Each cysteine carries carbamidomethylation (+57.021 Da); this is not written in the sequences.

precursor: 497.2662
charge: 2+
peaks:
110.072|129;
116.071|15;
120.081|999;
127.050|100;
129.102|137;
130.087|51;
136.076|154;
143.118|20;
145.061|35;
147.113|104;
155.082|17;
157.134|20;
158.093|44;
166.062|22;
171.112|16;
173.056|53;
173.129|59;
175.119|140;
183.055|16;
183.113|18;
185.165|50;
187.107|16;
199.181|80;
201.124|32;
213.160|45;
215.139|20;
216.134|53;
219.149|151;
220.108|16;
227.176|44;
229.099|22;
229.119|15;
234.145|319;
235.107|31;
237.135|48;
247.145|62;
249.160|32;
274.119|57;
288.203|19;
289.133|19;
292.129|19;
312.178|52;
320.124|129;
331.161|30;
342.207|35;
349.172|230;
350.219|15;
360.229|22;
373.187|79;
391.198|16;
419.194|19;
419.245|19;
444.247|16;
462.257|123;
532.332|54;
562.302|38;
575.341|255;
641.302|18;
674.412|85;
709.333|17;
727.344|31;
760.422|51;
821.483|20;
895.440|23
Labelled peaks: y1 +K = 147.11, y2 +S = 234.15, y3 +D = 349.17, y4 +I = 462.26, y5 +L = 575.34, y6 +V = 674.41, y7 +F = 821.48, b2 +GD = 173.06, b3 +F = 320.12, b4 +V = 419.19, y1-H2O = 129.10, y1-NH3 = 130.09, y2-H2O = 216.13, y3-H2O = 331.16, y4-H2O = 444.25, a2 = 145.06, a3 = 292.13, a4 = 391.20, int. VL-CO = 185.17, int. LI-CO = 199.18, int. ID-CO = 201.12, int. VL = 213.16, int. FV-CO = 219.15, int. LI = 227.18, int. ID = 229.12, int. FV = 247.15, int. FVL = 360.23, imm F = 120.08
Match: GDFVLIDSK
Assignment confidence: 99%
PTMs: none
Elemental formula: C45H72N10O15
Precursor mass error: -0.0 ppm
Backbone bonds with an ion: 7 of 8
Residues whose order the peaks leave open: G1-D2

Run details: Organisms in this study: Spodoptera frugiperda and Trichoplusia ni. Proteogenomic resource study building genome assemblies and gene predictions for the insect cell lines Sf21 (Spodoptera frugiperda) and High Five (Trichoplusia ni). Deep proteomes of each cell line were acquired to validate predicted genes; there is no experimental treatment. Experimental condition: strain: Sf21; material: cells; extract: tryptic peptides, high pH reversed-phase prefractionated; method: MaxQuant Andromeda peak list, HCD FTMS. The proteins were cleaved with trypsin. Peaks come from MaxQuant's processed lists, in which most multiply charged fragments are given as 1+.